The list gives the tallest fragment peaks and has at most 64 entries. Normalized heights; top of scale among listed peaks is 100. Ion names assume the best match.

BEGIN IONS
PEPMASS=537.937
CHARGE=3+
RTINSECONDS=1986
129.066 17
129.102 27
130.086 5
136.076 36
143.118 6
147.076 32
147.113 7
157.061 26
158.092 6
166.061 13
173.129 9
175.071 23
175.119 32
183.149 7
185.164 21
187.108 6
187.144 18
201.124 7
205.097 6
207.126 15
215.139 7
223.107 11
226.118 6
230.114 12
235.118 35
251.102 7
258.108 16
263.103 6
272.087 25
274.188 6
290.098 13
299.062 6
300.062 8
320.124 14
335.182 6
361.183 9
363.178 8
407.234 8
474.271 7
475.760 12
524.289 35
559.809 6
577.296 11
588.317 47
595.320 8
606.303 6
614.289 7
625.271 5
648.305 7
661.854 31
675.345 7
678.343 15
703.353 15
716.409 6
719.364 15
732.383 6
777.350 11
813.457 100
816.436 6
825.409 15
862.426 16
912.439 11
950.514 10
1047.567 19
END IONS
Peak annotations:
129.07 → internal-GA
147.08 → a(2)
157.06 → b(2)-H2O
158.09 → y(1)-NH3
175.07 → b(2)
175.12 → y(1)
187.11 → internal-SV
205.10 → internal-FG
207.13 → internal-PH-CO
226.12 → internal-PQ
235.12 → internal-PH
263.10 → internal-DF
272.09 → b(3)-H2O
274.19 → y(2)
290.10 → b(3)
320.12 → internal-DFG
363.18 → internal-HPQ
407.23 → y(7) 2+
475.76 → y(8) 2+
524.29 → y(9) 2+
559.81 → y(10) 2+
588.32 → y(11) 2+
661.85 → y(12) 2+
716.41 → y(6)
719.36 → y(13) 2+
813.46 → y(7)
950.51 → y(8)
1047.57 → y(9)
Top candidate: SSDFGAPHPQVQSVR
ID confidence: 99%
Competing matches: none
Chemical formula: C69H106N22O23
Calculated mass: 1610.7801 Da
Intensity explained: 59%
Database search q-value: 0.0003
Species: Homo sapiens
Cleavage: one end was not made by the enzyme

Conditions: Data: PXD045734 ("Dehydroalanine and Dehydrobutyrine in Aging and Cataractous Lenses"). Source organism: Homo sapiens. The protease here was trypsin. Fragmentation was carried out by HCD, with Q Exactive as the instrument.